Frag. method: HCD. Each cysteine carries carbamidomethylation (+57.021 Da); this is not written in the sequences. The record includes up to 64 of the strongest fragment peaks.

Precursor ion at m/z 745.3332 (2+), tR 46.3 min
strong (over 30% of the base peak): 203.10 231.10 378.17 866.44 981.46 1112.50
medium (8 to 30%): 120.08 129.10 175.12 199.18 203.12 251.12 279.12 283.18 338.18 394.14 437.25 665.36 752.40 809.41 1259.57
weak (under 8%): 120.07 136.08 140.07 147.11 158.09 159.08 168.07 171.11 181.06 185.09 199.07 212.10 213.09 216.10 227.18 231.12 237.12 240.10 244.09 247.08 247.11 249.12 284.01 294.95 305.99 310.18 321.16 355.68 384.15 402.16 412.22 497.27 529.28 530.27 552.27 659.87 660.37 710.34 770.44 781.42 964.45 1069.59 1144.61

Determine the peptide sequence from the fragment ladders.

Since the precursor at m/z 745.3332 has charge 2+, its neutral mass is 1488.652 Da.

y ions, from the C-terminus, starting at water plus a proton (19.018):
y1 175.12: +156.10 = R
y2 338.18: +163.06 = Y
y3 437.25: +99.07 = V
y4 552.27: +115.02 = D
y5 665.36: +113.09 = L/I
y6 752.40: +87.04 = S
y7 809.41: +57.01 = G
y8 866.44: +57.03 = G
y9 981.46: +115.02 = D
y10 1112.50: +131.04 = M
y11 1259.57: +147.07 = F
How far from the last y ion to MH+? 230.09 = a gap that could be E + T, or M + V

From the N-terminus, the b series, with one proton (1.007) as its origin:
b2 231.10: +230.09 = a gap that could be E + T, or M + V
b3 378.17: +147.07 = F

Combined: <230.09>FMDGGSLDVYR. These steps give only the mass of each gap. Leu and Ile weigh the same, so both are written L.

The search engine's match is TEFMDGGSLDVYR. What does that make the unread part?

- TE: calculated 230.090, observed 230.09
Whole peptide: calculated 1488.655 Da, measured 1488.652.

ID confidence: 0.99
Fragment annotation:
175.12 → y1
338.18 → y2
437.25 → y3
552.27 → y4
665.36 → y5
752.40 → y6
809.41 → y7
866.44 → y8
981.46 → y9
1112.50 → y10
1259.57 → y11
231.10 → b2
378.17 → b3
158.09 → y1-NH3
321.16 → y2-NH3
213.09 → b2-H2O
203.10 → a2
247.08 → internal MD
251.12 → internal FM-CO
279.12 → internal FM
394.14 → internal FMD
120.08 → Imm-F
136.08 → Imm-Y